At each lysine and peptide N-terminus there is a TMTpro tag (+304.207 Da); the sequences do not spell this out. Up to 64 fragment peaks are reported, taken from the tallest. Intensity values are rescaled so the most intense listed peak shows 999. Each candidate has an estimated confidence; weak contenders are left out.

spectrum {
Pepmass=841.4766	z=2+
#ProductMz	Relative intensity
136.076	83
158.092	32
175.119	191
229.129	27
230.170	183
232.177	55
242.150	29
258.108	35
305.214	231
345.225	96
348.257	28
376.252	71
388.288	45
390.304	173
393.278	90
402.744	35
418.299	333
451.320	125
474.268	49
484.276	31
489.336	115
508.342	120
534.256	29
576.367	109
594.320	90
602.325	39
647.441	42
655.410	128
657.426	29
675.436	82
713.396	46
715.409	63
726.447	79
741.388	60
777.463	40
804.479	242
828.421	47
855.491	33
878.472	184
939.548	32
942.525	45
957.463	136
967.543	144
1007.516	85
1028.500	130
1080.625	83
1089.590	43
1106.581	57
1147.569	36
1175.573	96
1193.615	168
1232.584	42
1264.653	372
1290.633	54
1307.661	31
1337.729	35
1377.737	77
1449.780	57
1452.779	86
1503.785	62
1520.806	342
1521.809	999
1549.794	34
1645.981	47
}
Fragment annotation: 175.119 = y1 | 345.225 = y3 | 474.268 = y4 | 602.325 = y5 | 715.409 = y6 | 878.472 = y7 | 1007.516 = y8 | 1106.581 = y9 | 1193.615 = y10 | 1264.653 = y11 | 418.299 = b1 | 489.336 = b2 | 576.367 = b3 | 675.436 = b4 | 804.479 = b5 | 967.543 = b6 | 1080.625 = b7 | 1337.729 = b9 | 158.092 = y1-NH3 | 229.129 = y2-NH3 | 657.426 = b4-H2O | 390.304 = a1 | 647.441 = a4 | 939.548 = a6 | 242.150 = LQ internal | 258.108 = QE internal | 534.256 = EYLQ internal | 136.076 = Imm-Y | 305.214 = intact tag
Proposed sequence: IASVEYLQEVAR 0.99
Mods: only the fixed ones; Precursor mass error: +0.9 ppm; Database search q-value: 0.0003; Neutral mass: 1680.939 Da; Order not fixed by the main ion series: V10-A11

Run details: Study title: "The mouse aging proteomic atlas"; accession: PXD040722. Biological source: Mus musculus. Experimental condition: strain: C57BL/6J; genotype: wild type; mixed in run: ages 6, 15, 24 and 30 months. Digest: trypsin. The instrument in this experiment was Orbitrap Fusion Lumos.